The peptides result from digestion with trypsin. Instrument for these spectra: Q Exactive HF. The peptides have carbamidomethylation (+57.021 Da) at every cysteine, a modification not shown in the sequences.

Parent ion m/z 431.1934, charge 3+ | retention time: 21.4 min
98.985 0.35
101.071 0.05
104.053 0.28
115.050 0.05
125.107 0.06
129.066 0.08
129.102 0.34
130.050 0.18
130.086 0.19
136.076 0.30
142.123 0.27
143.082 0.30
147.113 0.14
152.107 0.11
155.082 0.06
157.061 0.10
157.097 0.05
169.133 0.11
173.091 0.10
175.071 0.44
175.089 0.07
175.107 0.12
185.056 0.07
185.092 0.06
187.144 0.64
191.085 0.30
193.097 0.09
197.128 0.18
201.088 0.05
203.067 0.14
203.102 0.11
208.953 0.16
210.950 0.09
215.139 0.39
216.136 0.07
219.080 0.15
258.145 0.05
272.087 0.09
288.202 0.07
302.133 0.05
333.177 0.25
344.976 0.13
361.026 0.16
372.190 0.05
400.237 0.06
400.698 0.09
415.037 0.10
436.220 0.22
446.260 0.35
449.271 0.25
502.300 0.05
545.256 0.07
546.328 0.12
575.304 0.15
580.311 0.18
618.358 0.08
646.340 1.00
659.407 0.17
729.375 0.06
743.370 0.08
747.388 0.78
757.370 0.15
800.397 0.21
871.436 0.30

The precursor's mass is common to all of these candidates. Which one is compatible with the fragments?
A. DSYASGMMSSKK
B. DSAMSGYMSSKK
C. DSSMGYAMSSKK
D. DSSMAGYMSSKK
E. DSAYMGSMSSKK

DSSMAGYMSSKK, choice D.

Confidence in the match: confident, 99%
Annotation:
| m/z | ion |
|---|---|
| 104.053 | imm M |
| 129.102 | y1-H2O |
| 130.086 | y1-NH3 |
| 136.076 | imm Y |
| 147.113 | y1 |
| 175.071 | a2 |
| 185.056 | b2-H2O |
| 203.067 | b2 |
| 216.136 | y4-H2O^2+ |
| 272.087 | b3-H2O |
| 372.190 | y6^2+ |
| 400.698 | y7^2+ |
| 436.220 | y8^2+ |
| 449.271 | y4 |
| 545.256 | y10^2+ |
| 580.311 | y5 |
| 743.370 | y6 |
| 800.397 | y7 |
| 871.436 | y8 |